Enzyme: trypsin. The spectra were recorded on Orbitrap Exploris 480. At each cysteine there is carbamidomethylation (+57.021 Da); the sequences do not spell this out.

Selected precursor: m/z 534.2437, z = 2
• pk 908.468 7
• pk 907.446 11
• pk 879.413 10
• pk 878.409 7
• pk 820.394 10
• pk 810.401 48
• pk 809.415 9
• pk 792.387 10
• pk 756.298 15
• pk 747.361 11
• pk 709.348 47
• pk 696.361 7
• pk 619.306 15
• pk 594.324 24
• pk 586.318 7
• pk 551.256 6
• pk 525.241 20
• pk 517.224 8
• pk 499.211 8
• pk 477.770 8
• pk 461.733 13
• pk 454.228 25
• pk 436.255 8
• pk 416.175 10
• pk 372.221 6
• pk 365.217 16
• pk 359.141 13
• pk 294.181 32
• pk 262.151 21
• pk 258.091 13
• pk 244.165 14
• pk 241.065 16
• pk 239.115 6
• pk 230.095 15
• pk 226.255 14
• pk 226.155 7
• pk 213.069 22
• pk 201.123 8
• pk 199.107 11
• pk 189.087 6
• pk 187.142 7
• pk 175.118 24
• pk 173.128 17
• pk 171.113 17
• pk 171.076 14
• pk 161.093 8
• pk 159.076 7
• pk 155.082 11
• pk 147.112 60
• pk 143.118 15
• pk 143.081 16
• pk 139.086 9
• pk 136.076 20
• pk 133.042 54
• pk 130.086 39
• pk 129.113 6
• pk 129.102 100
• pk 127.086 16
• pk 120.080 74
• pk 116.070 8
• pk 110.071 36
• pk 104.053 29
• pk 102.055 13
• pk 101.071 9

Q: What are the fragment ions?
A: 120.08 immonium F | 129.10 y1-H2O | 130.09 y1-NH3 | 133.04 a1 | 143.08 int(AA) | 147.11 y1 | 159.08 int(GT) | 171.11 int(PT-CO) | 199.11 int(PT) | 230.10 a2 | 258.09 b2 | 294.18 y2 | 359.14 b3 | 365.22 y3 | 436.26 y4 | 454.23 y9(2+) | 525.24 p-H2O(2+) | 594.32 y6 | 709.35 y7 | 756.30 b8-H2O | 792.39 y8-H2O | 810.40 y8 | 907.45 y9

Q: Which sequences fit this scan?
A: CPTDGTAAFK [99%]

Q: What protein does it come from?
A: Latent-transforming growth factor beta-binding protein 3 (LTBP3, Q9NS15), residues 443 to 452.

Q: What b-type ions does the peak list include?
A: b2 and b3.

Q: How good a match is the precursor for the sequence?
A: Theory gives m/z 534.2449; the error is then -2.3 ppm.

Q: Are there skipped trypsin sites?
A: It has none.